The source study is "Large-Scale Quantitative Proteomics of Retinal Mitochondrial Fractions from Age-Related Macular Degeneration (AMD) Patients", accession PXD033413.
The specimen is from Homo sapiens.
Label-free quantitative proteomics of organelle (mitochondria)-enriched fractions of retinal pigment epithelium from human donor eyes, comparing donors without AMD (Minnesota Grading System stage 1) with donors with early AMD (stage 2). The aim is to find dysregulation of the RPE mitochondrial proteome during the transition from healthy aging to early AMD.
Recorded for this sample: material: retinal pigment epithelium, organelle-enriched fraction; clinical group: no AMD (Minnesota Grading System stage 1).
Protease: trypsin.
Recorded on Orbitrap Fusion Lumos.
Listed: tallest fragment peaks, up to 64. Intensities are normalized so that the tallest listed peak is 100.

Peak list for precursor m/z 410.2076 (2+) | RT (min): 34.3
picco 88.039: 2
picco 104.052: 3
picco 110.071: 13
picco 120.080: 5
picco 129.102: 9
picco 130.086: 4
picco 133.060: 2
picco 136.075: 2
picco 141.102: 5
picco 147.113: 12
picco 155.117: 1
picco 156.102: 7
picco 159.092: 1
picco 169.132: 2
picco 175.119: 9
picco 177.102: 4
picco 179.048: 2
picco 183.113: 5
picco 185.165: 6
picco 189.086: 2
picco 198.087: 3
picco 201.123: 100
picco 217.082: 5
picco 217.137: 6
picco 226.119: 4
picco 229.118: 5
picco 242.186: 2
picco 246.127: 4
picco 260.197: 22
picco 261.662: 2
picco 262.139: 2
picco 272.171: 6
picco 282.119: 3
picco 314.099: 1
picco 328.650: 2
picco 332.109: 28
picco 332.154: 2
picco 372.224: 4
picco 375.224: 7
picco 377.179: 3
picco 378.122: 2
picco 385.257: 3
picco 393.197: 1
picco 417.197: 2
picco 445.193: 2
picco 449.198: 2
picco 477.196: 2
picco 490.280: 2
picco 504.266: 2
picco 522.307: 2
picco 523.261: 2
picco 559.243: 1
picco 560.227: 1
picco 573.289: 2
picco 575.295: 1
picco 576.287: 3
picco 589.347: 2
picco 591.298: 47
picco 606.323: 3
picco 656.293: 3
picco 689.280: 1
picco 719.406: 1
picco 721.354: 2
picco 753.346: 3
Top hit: DISEDLK 0.50; DISEDIK 0.50
Leucine and isoleucine cannot be told apart here.
Ions assigned under the best match: 88.039 = a1, 129.102 = y1-H2O, 130.086 = y1-NH3, 147.113 = y1, 189.086 = SE-CO internal, 201.123 = a2, 217.082 = SE internal, 229.118 = b2, 242.186 = y2-H2O, 260.197 = y2, 314.099 = SED-H2O internal, 332.109 = SED internal, 375.224 = y3, 417.197 = a4, 445.193 = b4, 504.266 = y4, 573.289 = y5-H2O, 591.298 = y5